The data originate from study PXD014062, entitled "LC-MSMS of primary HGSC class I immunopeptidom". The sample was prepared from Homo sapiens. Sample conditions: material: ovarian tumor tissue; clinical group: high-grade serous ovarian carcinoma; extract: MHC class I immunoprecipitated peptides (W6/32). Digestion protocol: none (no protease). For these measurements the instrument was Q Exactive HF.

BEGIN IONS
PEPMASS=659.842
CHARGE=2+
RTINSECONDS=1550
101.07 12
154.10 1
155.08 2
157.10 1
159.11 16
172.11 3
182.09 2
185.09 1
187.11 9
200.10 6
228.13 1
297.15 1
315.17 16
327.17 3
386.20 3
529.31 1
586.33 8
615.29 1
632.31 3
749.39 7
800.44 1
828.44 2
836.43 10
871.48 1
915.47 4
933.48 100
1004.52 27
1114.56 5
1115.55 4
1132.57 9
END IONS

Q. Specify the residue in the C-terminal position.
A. Serine, written S.

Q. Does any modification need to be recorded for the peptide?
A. Negative.

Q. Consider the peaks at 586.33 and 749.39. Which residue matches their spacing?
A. The peaks are 163.06 apart, matching tyrosine (Y) with residue mass 163.06.

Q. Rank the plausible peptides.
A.
- SVQAPSYGARPVS (prob. 99%)

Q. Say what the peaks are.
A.
- 101.07: Q immonium
- 157.10: int. PS-CO
- 159.11: a2
- 172.11: int. QA-CO
- 185.09: int. PS
- 187.11: b2
- 200.10: int. QA
- 228.13: int. VQ
- 297.15: b3-H2O
- 315.17: b3
- 386.20: b4
- 529.31: y5
- 586.33: y6
- 632.31: int. PSYGAR
- 749.39: y7
- 836.43: y8
- 915.47: y9-H2O
- 933.48: y9
- 1004.52: y10
- 1114.56: b11
- 1115.55: y11-NH3
- 1132.57: y11

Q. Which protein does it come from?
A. Keratin, type I cytoskeletal 18 (KRT18, P05783), residues 18 to 30.

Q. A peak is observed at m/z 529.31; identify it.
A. Assignment for m/z 529.31: y5, i.e. the last 5 residues (ARPVS), charge 1+.

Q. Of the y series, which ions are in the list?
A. y5, y6, y7, y8, y9, y10 and y11.